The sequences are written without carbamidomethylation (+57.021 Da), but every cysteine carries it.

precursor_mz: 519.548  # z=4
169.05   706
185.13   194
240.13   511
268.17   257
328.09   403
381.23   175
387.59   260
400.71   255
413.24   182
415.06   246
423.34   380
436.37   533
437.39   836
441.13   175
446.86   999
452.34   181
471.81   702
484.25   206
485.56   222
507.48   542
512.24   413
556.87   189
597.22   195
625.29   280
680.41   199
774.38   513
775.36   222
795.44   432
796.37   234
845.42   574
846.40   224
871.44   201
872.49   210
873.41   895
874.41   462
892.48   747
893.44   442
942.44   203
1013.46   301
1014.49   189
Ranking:
1. K(+8)R(+10)EEAAAVPAAAPDDLALLK(+8): 0.99
Modifications: a heavy SILAC label on K1, a heavy SILAC label on R2 and a heavy SILAC label on K20
Elemental formula: C72[13C]18H153N17[15N]8O29
Calculated monoisotopic mass: 2074.1633 Da
Backbone bonds with an ion: 9 of 19
Residues the ladder does not order: K1-A7, P9-A11, D15-L16, L19-K20
Peak annotations:
- 268.17: y(2)
- 381.23: y(3)
- 387.59: b(7)^2
- 437.39: b(8)^2
- 446.86: y(8)^2
- 452.34: y(4)
- 512.24: b(10)-18^2
- 556.87: b(11)^2
- 680.41: y(6)
- 774.38: b(7)
- 775.36: b(7) iso1
- 795.44: y(7)
- 796.37: y(7) iso1
- 873.41: b(8)
- 874.41: b(8) iso1
- 892.48: y(8)
- 893.44: y(8) iso1

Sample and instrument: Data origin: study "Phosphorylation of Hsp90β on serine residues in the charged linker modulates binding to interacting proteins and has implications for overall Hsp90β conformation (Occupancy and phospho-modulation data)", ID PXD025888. The biological material was derived from Homo sapiens. Mass spectrometer used: Orbitrap Fusion. The fragment scans are low resolution (about ±0.5 m/z).